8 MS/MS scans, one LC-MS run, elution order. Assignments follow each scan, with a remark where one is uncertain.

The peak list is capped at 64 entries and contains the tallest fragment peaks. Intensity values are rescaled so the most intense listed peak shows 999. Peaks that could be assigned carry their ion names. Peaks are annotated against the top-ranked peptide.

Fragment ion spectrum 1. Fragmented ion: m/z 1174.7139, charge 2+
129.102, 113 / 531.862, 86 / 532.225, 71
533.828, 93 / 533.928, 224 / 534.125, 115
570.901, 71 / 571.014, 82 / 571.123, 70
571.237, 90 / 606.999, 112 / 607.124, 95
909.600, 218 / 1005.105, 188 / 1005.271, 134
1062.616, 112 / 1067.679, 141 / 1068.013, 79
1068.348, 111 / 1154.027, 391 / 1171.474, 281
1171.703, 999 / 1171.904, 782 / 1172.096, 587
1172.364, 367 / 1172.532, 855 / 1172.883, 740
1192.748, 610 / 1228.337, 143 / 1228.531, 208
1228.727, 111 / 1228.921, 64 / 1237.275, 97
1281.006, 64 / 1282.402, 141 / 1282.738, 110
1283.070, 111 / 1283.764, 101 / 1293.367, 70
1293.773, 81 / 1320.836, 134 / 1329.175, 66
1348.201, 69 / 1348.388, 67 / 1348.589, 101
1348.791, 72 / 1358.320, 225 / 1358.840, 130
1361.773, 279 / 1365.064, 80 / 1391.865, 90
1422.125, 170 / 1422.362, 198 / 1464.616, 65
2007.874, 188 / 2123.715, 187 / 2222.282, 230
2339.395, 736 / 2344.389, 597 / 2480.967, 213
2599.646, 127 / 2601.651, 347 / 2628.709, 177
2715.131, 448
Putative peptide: no reliable match
Observed mass: 2347.413 Da

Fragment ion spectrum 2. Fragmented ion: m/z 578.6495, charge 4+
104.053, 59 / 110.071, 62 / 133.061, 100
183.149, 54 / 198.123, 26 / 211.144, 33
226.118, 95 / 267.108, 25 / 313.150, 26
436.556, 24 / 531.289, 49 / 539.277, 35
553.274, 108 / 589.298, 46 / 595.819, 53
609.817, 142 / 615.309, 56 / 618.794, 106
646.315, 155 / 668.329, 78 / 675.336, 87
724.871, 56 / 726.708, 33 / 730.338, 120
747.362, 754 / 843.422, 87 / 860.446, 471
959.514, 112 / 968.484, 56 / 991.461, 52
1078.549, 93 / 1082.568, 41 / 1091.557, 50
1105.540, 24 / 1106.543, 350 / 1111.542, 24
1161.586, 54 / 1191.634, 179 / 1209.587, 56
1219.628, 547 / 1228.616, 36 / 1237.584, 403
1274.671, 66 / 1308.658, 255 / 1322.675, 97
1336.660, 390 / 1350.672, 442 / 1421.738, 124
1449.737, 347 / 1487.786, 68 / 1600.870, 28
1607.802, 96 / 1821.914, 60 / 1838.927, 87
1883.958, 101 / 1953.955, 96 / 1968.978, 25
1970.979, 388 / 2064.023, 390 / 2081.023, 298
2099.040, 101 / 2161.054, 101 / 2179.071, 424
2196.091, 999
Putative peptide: unassigned
Observed mass: 2310.569 Da
Part of the spectrum fits: LPQSYLIHEHMVITDRIEN, 4+, precursor 577.80. Ions: 133.06 -> y(1); 211.14 -> b(2); 531.29 -> y(4); 589.30 -> b(5); 646.32 -> y(5); 747.36 -> y(6); 860.45 -> y(7); 959.51 -> y(8)

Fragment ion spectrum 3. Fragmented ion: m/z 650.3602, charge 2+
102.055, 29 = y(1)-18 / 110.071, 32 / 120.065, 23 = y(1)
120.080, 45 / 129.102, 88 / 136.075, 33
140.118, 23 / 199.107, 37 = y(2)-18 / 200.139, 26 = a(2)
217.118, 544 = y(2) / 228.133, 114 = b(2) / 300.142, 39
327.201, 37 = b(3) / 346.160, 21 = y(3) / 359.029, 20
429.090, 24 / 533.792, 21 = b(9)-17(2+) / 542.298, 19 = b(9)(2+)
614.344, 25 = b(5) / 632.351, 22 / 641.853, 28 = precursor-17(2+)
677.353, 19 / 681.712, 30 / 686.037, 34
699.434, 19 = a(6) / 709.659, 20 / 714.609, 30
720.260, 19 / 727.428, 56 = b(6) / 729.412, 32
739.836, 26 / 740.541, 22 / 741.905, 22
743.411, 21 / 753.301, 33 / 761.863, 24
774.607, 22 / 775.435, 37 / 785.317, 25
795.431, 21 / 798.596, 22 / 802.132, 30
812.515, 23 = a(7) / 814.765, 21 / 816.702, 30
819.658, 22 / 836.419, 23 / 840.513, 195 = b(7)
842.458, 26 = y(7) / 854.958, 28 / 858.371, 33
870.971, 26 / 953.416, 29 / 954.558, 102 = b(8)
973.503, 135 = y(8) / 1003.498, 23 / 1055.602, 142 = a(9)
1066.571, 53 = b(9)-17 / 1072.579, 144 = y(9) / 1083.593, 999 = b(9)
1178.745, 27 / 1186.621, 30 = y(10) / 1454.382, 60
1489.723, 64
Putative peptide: LNVMRIINEPT
Probability: 99%
Explained intensity: 70% | Cleavages seen: 10 of 10 | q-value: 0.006 | From protein: Endoplasmic reticulum chaperone BiP (HSPA5, Q0VCX2) | Species: Bos taurus | Observed mass: 1298.706 Da

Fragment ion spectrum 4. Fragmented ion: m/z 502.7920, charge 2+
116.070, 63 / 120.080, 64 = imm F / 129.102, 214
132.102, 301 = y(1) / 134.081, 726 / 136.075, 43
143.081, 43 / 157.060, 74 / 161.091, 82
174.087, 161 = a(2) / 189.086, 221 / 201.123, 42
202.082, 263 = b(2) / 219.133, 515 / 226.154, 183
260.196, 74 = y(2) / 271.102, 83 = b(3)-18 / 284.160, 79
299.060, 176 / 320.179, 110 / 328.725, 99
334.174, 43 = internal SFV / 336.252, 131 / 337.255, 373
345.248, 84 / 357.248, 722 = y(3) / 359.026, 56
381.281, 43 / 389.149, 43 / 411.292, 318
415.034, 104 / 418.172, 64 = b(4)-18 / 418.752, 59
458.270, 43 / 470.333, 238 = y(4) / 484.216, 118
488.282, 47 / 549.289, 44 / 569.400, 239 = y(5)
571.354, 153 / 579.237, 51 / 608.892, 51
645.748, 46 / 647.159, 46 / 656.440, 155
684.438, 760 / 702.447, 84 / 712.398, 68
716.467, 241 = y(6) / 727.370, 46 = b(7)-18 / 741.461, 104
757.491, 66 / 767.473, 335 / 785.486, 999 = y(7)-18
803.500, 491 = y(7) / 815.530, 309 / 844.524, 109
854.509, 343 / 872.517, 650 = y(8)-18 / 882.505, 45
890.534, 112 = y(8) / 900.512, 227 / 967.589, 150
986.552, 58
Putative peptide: NSSFVLPKL
Probability: 99%
Explained intensity: 40% | Cleavages seen: 8 of 8 | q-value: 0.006 | From protein: Ras and Rab interactor 2 (RIN2, A0A3Q1LLU2) | Species: Bos taurus | Observed mass: 1003.569 Da

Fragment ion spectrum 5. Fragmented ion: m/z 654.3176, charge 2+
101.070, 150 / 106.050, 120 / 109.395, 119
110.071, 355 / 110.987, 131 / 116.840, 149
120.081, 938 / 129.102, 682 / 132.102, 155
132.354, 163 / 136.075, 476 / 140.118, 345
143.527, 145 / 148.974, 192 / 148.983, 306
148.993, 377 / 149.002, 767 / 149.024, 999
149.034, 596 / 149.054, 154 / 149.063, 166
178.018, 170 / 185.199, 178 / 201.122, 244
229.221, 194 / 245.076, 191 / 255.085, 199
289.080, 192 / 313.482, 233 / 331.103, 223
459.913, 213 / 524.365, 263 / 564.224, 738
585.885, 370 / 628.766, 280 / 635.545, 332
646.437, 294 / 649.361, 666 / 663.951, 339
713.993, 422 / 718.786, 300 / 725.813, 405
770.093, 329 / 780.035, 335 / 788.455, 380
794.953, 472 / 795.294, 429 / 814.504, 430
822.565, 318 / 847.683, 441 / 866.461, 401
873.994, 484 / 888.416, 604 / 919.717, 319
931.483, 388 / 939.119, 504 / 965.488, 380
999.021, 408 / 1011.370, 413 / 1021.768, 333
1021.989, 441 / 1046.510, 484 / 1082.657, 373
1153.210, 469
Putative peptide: not identified
Observed mass: 1306.621 Da

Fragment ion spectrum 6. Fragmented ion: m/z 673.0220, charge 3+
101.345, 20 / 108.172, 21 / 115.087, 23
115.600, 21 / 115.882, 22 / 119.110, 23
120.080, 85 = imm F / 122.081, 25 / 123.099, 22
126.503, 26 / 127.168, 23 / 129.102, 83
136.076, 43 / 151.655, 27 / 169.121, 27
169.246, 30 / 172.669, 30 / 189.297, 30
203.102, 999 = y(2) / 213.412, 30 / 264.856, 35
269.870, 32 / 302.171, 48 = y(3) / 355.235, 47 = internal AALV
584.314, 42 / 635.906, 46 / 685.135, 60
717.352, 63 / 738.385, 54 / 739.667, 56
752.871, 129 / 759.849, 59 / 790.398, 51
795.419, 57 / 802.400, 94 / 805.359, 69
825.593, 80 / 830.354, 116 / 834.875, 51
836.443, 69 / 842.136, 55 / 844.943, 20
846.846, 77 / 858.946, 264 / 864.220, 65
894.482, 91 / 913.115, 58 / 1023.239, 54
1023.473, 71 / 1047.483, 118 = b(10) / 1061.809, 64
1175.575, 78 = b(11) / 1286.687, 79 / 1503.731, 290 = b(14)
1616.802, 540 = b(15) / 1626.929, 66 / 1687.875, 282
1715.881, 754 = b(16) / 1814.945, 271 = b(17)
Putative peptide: TRPSGDGTFQKWAALVVPS
Probability: 90%
Explained intensity: 52% | Cleavages seen: 6 of 18 | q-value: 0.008 | Observed mass: 2016.044 Da

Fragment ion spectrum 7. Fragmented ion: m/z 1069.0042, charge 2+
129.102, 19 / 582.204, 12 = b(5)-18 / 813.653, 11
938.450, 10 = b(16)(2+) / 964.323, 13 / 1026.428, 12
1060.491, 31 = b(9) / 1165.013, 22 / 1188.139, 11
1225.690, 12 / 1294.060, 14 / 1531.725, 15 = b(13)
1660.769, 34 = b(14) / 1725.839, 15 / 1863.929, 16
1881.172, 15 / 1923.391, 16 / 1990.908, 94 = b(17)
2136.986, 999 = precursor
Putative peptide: [Gln->pyro-Glu]-QEEETLSFIRDSLEKSDQ
Probability: 90%
Explained intensity: 87% | Cleavages seen: 5 of 17 | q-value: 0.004 | From protein: Exocyst complex component 7 (EXOC7, A0A3Q1MNT5) | Species: Bos taurus | Observed mass: 2135.994 Da

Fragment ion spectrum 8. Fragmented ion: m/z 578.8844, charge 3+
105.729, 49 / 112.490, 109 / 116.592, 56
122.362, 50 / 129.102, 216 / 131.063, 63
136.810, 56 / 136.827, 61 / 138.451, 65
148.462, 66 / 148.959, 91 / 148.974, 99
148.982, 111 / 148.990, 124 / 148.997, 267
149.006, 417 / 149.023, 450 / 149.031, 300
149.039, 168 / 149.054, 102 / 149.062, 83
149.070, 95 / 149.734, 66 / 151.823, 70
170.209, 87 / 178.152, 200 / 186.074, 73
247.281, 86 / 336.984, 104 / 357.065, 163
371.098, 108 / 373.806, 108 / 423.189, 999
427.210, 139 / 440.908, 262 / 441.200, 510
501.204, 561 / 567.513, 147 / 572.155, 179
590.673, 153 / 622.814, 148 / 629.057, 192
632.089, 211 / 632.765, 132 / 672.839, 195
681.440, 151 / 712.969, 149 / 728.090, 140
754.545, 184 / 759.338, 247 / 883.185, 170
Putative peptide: none found
Observed mass: 1733.631 Da

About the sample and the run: organism=Bos taurus. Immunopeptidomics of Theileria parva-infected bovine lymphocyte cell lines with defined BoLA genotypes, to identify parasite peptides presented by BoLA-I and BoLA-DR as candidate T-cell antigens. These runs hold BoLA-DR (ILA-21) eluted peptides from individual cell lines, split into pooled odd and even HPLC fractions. No protease was used to prepare these peptides.